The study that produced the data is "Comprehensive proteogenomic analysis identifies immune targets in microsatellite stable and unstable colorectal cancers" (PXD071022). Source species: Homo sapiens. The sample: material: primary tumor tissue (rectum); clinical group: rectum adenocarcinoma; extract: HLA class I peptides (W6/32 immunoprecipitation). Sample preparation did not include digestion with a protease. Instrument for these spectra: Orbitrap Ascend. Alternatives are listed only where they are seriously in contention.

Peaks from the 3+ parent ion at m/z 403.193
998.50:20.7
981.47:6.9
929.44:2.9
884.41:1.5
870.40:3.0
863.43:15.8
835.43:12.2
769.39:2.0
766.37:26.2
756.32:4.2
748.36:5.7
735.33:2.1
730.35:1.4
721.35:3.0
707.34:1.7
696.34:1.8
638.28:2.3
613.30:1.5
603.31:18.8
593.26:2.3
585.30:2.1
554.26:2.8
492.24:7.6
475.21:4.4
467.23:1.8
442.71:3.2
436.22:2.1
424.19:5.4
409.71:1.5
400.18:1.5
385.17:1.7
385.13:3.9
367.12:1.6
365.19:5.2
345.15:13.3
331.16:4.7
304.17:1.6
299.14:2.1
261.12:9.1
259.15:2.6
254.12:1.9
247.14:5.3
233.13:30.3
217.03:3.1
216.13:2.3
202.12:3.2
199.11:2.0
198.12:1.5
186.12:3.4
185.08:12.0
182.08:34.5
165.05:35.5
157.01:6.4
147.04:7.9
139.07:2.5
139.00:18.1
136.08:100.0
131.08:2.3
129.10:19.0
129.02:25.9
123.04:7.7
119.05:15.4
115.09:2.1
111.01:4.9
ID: KSDSGKPYYY
Certainty: 95%
Other possibilities: KSDSGKYPYY 5%
These differ by one swap of neighbours.
Elemental formula: C56H78N12O18
Calculated mass: 1206.5557 Da
Intensity explained: 37%
Bond coverage: 6 of 9
Neutral mass: 1206.557 Da
Residues whose order the peaks leave open: K1-S2, S4-G5, P7-Y8
Peak identities (top candidate): 136.08 -> imm. Y | 182.08 -> y1 | 603.31 -> b6 | 863.43 -> b8 | 835.43 -> a8 | 424.19 -> internal-PYY | 331.16 -> b3 | 475.21 -> b5 | 216.13 -> b2 | 585.30 -> b6-18 | 199.11 -> b2-17 | 198.12 -> b2-18 | 400.18 -> b4-18